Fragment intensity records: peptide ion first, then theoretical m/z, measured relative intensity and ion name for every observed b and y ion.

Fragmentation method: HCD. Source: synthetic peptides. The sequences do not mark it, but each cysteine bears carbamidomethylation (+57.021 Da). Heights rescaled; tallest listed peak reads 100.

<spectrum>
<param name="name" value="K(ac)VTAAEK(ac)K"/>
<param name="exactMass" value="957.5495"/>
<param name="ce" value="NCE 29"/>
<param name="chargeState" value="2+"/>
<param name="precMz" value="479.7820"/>
<mz>147.113 270.181 317.218 371.229 442.266 446.261 517.298 588.335 642.346 689.383 788.451</mz>
<intensity>18 23 24 7 1 7 14 16 2 100 14</intensity>
<ann>"y1+" "b2+" "y2+" "b3+" "b4+" "y3+" "y4+" "y5+" "b6+" "y6+" "y7+"</ann>
</spectrum>

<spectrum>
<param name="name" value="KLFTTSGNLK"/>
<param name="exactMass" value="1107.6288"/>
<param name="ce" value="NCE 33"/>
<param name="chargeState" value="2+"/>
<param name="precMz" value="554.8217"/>
<mz>147.113 242.186 260.197 374.240 389.255 431.261 490.302 518.293 619.341 720.389 735.404 849.446 867.457 962.531 980.541</mz>
<intensity>17 18 9 6 11 12 3 20 28 45 3 17 100 8 42</intensity>
<ann>"y1+" "b2+" "y2+" "y3+" "b3+" "y4+" "b4+" "y5+" "y6+" "y7+" "b7+" "b8+" "y8+" "b9+" "y9+"</ann>
</spectrum>

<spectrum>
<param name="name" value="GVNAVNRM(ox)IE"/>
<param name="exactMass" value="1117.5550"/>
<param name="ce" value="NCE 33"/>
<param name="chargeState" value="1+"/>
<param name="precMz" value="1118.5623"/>
<mz>157.097 271.140 342.177 408.180 441.246 555.289 564.281 678.324 711.390 777.392 858.425 971.509</mz>
<intensity>4 46 100 5 42 12 3 5 94 23 5 15</intensity>
<ann>"b2+" "b3+" "b4+" "y3+" "b5+" "b6+" "y4+" "y5+" "b7+" "y6+" "b8+" "b9+"</ann>
</spectrum>

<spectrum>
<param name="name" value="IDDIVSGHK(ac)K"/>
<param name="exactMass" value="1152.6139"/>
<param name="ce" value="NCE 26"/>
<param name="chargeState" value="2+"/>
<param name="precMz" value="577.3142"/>
<mz>147.113 229.118 317.218 344.145 349.203 405.745 454.277 457.229 463.259 511.299 520.772 556.298 598.331 643.330 697.399 810.483 837.410 925.510 1007.516 1040.537</mz>
<intensity>6 31 13 79 4 6 8 26 48 22 38 7 90 2 100 18 4 47 6 31</intensity>
<ann>"y1+" "b2+" "y2+" "b3+" "y6++" "y7++" "y3+" "b4+" "y8++" "y4+" "y9++" "b5+" "y5+" "b6+" "y6+" "y7+" "b8+" "y8+" "b9+" "y9+"</ann>
</spectrum>

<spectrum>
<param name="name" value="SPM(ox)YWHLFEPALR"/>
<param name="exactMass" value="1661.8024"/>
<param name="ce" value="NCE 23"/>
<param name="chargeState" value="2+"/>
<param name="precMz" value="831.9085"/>
<mz>175.119 185.092 332.127 359.240 456.293 491.777 495.191 584.817 585.336 666.348 681.270 732.404 739.866 788.392 818.329 845.488 931.413 982.547 1078.481 1168.626 1207.524 1331.690 1488.698</mz>
<intensity>23 5 11 3 96 6 38 7 39 17 32 71 86 31 41 72 37 100 16 42 50 15 8</intensity>
<ann>"y1+" "b2+" "b3+" "y3+" "y4+" "y8++" "b4+" "y9++" "y5+" "y10++" "b5+" "y6+" "y11++" "y12++" "b6+" "y7+" "b7+" "y8+" "b8+" "y9+" "b9+" "y10+" "b12+"</ann>
</spectrum>